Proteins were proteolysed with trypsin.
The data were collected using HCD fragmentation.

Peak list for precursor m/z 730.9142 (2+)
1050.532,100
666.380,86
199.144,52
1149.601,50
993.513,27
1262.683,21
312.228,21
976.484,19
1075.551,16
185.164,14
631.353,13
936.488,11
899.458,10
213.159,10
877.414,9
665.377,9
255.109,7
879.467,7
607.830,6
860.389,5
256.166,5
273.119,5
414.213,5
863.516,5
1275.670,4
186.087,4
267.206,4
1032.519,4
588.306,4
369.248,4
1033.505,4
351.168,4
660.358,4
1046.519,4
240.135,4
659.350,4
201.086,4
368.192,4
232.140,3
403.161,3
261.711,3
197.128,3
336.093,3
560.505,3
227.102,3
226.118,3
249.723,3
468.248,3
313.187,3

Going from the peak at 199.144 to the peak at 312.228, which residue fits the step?
Spacing 113.084 -> leucine or isoleucine (L/I), residue mass 113.084.

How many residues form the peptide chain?
A total of 15 residues.

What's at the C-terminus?
That is arginine (R).

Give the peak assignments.
185.164 [internal-VI-CO] | 199.144 [b2] | 213.159 [internal-VI] | 312.228 [b3] | 369.248 [internal-VIVG] | 631.353 [y6] | 879.467 [y8] | 936.488 [y9] | 976.484 [y10-NH3] | 993.513 [y10] | 1032.519 [y11-H2O] | 1033.505 [y11-NH3] | 1050.532 [y11] | 1149.601 [y12] | 1262.683 [y13]

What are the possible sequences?
VVIVGGGFTGLNTAR [99%]

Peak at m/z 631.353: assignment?
The ion y6 accounts for m/z 631.353: the last 6 residues (GLNTAR), charge 1+.

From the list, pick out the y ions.
y6, y8, y9, y10, y11, y12 and y13.

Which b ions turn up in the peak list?
b2 and b3.

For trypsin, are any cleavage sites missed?
Zero.